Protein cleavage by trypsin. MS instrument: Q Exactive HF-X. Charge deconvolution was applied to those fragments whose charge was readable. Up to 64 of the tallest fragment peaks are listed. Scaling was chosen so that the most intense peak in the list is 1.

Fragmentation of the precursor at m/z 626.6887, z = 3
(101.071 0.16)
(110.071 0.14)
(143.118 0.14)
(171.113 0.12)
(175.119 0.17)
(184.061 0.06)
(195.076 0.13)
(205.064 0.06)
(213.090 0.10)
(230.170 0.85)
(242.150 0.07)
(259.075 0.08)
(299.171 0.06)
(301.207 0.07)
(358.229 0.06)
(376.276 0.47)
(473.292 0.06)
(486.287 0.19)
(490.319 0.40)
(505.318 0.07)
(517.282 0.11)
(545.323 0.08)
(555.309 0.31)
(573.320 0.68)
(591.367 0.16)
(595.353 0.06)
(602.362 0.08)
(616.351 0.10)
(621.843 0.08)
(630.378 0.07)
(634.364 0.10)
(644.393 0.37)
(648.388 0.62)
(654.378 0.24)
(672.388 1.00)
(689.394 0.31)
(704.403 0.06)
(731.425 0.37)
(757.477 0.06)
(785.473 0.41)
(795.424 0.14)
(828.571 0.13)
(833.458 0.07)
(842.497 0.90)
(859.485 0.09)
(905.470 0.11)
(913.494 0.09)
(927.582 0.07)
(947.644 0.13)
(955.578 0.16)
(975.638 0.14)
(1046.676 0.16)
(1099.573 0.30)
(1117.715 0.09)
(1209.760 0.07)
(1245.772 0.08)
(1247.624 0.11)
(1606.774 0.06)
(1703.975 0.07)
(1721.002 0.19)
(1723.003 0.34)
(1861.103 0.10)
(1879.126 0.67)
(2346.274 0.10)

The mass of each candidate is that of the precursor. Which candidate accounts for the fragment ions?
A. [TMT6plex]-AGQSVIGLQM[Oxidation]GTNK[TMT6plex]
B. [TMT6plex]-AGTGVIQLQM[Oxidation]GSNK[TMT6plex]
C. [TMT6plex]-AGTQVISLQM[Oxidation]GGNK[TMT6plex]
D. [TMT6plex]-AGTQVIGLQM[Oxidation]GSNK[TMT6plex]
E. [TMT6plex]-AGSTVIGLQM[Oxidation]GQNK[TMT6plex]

Select A ([TMT6plex]-AGQSVIGLQM[Oxidation]GTNK[TMT6plex]). For the b and y ions, the match counts are 13 for A, 5 for B, 4 for C, 5 for D and 4 for E.

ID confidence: 99%
Annotation:
| m/z | ion |
|---|---|
| 101.071 | immonium Q |
| 143.118 | int IG-CO |
| 171.113 | int IG |
| 205.064 | int M[Oxidation]G |
| 230.170 | tag ion |
| 242.150 | int LQ |
| 299.171 | int GLQ |
| 301.207 | b1 |
| 358.229 | b2 |
| 376.276 | y1 |
| 473.292 | y2-NH3 |
| 486.287 | b3 |
| 490.319 | y2 |
| 545.323 | a4 |
| 555.309 | b4-H2O |
| 573.320 | b4 |
| 591.367 | y3 |
| 630.378 | y4-H2O |
| 644.393 | a5 |
| 648.388 | y4 |
| 654.378 | b5-H2O |
| 672.388 | b5 |
| 731.425 | y5-CH4SO |
| 757.477 | a6 |
| 785.473 | b6 |
| 795.424 | y5 |
| 842.497 | b7 |
| 859.485 | y6-CH4SO |
| 905.470 | y6-H2O |
| 927.582 | a8 |
| 955.578 | b8 |